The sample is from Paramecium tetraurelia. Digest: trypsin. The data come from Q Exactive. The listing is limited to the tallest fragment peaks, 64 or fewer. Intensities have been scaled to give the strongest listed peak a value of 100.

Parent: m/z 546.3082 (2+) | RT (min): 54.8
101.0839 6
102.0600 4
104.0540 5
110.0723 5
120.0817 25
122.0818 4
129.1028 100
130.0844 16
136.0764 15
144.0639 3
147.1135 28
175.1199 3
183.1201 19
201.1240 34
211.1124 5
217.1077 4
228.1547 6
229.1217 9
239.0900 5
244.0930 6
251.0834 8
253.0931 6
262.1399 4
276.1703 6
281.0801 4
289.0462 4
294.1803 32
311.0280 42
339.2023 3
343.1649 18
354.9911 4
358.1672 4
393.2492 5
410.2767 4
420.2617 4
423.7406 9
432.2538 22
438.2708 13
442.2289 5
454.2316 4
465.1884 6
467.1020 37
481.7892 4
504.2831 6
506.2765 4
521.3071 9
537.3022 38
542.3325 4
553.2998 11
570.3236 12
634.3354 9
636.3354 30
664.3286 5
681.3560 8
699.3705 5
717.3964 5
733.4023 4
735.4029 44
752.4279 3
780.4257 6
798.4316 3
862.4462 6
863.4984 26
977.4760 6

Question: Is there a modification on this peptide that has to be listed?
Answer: No, none to report.

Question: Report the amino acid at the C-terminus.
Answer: Lysine, i.e. K.

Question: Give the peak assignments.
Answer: 147.1135 y1 +K, 294.1803 y2 +F, 393.2492 y3 +V, 521.3071 y4 +Q, 636.3354 y5 +D, 735.4029 y6 +V, 863.4984 y7 +K, 432.2538 y7(2+), 481.7892 y8(2+) +V, 229.1217 b2 +EV, 699.3705 b6, 798.4316 b7 +V, 129.1028 y1-18, 130.0844 y1-17, 276.1703 y2-18, 504.2831 y4-17, 717.3964 y6-18, 423.7406 y7-17(2+), 339.2023 b3-18, 438.2708 b4-18, 553.2998 b5-18, 681.3560 b6-18, 780.4257 b7-18, 201.1240 a2, 537.3022 precursor-18(2+), 244.0930 int. DQ, 442.2289 int. VDQV, 120.0817 F immonium

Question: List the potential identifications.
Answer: EVKVDQVFK
Reliability: confident

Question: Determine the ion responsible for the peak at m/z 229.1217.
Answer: m/z: 229.1217 | Ion: b2 | Description: the first 2 residues (EV), charge 1+

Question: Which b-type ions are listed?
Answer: b2, b6 and b7.

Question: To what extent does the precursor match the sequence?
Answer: Calc. m/z 546.3084, error -0.4 ppm.